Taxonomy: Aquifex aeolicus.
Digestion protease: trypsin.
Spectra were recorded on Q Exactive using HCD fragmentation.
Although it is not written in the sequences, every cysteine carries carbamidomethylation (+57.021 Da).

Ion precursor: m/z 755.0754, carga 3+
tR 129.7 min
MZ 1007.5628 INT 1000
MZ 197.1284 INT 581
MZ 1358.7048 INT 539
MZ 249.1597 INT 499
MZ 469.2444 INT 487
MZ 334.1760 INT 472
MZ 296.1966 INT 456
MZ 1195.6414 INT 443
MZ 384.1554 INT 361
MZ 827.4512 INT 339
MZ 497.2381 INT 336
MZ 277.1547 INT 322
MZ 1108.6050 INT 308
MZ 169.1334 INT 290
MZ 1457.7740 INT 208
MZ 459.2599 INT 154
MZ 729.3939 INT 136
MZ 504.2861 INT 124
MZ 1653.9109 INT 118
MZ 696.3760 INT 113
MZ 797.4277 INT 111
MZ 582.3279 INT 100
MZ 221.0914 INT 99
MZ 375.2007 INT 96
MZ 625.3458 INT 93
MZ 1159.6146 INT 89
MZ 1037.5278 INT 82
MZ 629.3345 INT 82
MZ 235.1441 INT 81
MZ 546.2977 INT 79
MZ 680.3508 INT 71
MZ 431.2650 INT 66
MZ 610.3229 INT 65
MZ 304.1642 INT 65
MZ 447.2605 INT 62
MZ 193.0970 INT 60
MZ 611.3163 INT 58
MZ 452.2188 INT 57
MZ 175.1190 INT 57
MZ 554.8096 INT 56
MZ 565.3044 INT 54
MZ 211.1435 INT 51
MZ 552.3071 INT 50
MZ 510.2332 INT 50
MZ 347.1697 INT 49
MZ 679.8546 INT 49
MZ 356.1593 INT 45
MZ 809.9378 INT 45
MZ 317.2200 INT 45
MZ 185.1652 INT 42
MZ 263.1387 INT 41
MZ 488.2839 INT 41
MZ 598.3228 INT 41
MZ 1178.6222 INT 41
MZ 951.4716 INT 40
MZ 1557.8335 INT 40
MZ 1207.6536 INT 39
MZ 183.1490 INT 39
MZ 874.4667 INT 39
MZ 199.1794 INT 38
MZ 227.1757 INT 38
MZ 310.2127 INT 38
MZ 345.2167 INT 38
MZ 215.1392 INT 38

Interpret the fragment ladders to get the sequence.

The uncharged mass of the precursor at m/z 755.0754 (3+) is 2262.204 Da.

y series read C-terminus first; origin at water plus a proton (19.018):
y1 175.1190: +156.1012 = R
y2 304.1642: +129.0452 = E
y3 375.2007: +71.0365 = A
y4 488.2839: +113.0832 = L/I
y5 625.3458: +137.0619 = H
y6 696.3760: +71.0302 = A
y7 797.4277: +101.0517 = T
y9 1007.5628: +210.1351 = a gap consistent with L/I + P
y10 1108.6050: +101.0422 = T
y11 1195.6414: +87.0364 = S
y12 1358.7048: +163.0634 = Y
y13 1457.7740: +99.0692 = V
y15 1653.9109: +196.1369 = a gap consistent with P + V
Gap from the last y ion to MH+: 609.30 = an unassigned stretch

Starting from a proton (1.007), the b series reads from the N-terminus:
b2 277.1547: +276.1474 = a gap consistent with L/I + Y
b3 334.1760: +57.0213 = G
b4 497.2381: +163.0621 = Y
b5 610.3229: +113.0848 = L/I

From these steps alone: [gap 276.1474]GYL[gap 196.1369]VYST[gap 210.1351]TAHLAER. Read L as L or I.

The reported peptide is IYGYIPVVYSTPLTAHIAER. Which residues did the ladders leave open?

276.1474 = IY (calculated 276.147)
196.1369 = PV (calculated 196.121)
210.1351 = PL (calculated 210.137)
The whole peptide comes to 2262.205 Da, against 2262.204 measured.

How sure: very strong, 99%
Explained peaks:
| m/z | ion |
|---|---|
| 175.1190 | y1 |
| 304.1642 | y2 |
| 375.2007 | y3 |
| 488.2839 | y4 |
| 625.3458 | y5 |
| 696.3760 | y6 |
| 797.4277 | y7 |
| 1007.5628 | y9 |
| 504.2861 | y9++ |
| 1108.6050 | y10 |
| 554.8096 | y10++ |
| 1195.6414 | y11 |
| 598.3228 | y11++ |
| 1358.7048 | y12 |
| 679.8546 | y12++ |
| 1457.7740 | y13 |
| 729.3939 | y13++ |
| 1653.9109 | y15 |
| 827.4512 | y15++ |
| 277.1547 | b2 |
| 334.1760 | b3 |
| 497.2381 | b4 |
| 610.3229 | b5 |
| 546.2977 | y10-NH3++ |
| 1178.6222 | y11-NH3 |
| 249.1597 | a2 |
| 469.2444 | a4 |
| 582.3279 | a5 |
| 169.1334 | internal-PV-CO |
| 183.1490 | internal-IP-CO |
| 193.0970 | internal-YG-CO |
| 197.1284 | internal-PV |
| 211.1435 | internal-IP |
| 215.1392 | internal-LT |
| 221.0914 | internal-YG |
| 235.1441 | internal-VY-CO |
| 263.1387 | internal-VY |
| 296.1966 | internal-PVV |
| 310.2127 | internal-IPV |
| 384.1554 | internal-YGY |
| 459.2599 | internal-PVVY |
| 680.3508 | y12++ iso1 |